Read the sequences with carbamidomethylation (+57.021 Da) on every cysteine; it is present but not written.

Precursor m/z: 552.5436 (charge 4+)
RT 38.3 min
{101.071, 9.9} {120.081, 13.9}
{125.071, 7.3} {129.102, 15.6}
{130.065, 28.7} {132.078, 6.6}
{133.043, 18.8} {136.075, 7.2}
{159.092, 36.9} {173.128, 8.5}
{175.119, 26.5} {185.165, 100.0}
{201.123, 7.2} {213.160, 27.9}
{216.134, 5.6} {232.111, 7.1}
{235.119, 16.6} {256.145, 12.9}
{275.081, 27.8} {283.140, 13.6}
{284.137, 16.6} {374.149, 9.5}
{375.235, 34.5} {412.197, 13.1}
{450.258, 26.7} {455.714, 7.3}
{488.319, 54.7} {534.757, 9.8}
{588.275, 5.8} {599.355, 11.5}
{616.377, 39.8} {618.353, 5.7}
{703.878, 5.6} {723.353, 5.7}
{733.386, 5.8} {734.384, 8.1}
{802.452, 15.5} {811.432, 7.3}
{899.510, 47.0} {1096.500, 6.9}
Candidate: IVGGCVSKPHSWPWQISLR
Match confidence: 0.99
Other candidates: none in contention
Elemental formula: C101H155N29O25S
Mass error: -0.8 ppm
Matched intensity: 78%
Backbone bonds with an ion: 8 of 18
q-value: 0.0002
Observed mass: 2206.145 Da
Labelled peaks:
| m/z | ion |
|---|---|
| 101.071 | Imm-Q |
| 133.043 | Imm-C(cam) |
| 159.092 | Imm-W |
| 173.128 | int(IS-CO) |
| 175.119 | y1+ |
| 185.165 | a2+ |
| 201.123 | int(IS) |
| 213.160 | b2+ |
| 216.134 | int(SK) |
| 235.119 | int(PH) |
| 256.145 | int(WP-CO) |
| 275.081 | int(GGC) |
| 284.137 | int(WP) |
| 374.149 | int(VGGC) |
| 375.235 | y3+ |
| 412.197 | int(PWQ) |
| 450.258 | y7++ |
| 488.319 | y4+ |
| 599.355 | y5-NH3+ |
| 616.377 | y5+ |
| 802.452 | y6+ |
| 811.432 | y13++ |
| 899.510 | y7+ |

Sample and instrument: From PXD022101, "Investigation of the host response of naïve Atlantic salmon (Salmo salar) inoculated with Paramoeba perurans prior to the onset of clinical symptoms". Source organism: Salmo salar. Serum diluted in Tris/SDS buffer, reduced with DTT, FASP clean-up, iodoacetamide alkylation, trypsin digestion, C18 StageTip desalting; 60 min C18 nanoLC gradient, Q Exactive data-dependent top-12 HCD, label-free. The peptides come from proteins digested with trypsin. Instrument and fragmentation method: Q Exactive, HCD.